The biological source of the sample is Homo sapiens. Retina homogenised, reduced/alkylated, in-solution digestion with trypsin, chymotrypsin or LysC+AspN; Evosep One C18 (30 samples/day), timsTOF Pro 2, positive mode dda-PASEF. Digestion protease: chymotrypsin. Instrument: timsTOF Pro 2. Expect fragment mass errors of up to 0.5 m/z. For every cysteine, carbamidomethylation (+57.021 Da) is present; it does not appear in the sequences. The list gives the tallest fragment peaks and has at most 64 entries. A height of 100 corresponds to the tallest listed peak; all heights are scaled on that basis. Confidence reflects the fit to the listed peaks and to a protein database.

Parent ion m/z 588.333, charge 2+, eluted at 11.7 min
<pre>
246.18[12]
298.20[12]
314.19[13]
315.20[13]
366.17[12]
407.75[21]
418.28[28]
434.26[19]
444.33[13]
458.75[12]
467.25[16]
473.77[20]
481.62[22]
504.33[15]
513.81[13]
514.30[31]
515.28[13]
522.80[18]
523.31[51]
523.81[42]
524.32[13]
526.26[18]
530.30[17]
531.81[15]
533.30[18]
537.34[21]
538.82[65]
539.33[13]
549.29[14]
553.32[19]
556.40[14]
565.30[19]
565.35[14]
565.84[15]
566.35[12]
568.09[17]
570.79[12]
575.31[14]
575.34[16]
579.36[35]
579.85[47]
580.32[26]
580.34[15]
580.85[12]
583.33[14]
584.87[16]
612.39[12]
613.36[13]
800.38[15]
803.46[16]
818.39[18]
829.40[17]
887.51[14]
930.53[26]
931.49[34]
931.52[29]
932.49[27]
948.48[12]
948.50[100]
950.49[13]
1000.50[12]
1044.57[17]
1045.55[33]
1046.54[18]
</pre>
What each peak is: 246.18 [y2 +NL], 948.50 [y9], 538.82 [y10^2 +K], 556.40 [b5], 613.36 [b6 +G], 930.53 [b9 +STE], 1044.57 [b10 +N], 931.52 [y9-17], 298.20 [b3-17], 579.36 [parent-18^2]
Ranking: {"VKSKIGSTENL": "99%"}
Modifications: none
Molecular formula: C50H90N14O18
Backbone bonds with an ion: 6 of 10
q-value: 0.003
Protein: Microtubule-associated protein tau (MAPT, P10636)
Position in protein: 573-583
Taxon: Homo sapiens
Measured neutral mass: 1174.651 Da
Peptide ends: one end was not made by the enzyme
Residues whose order the peaks leave open: S3-I5, S7-E9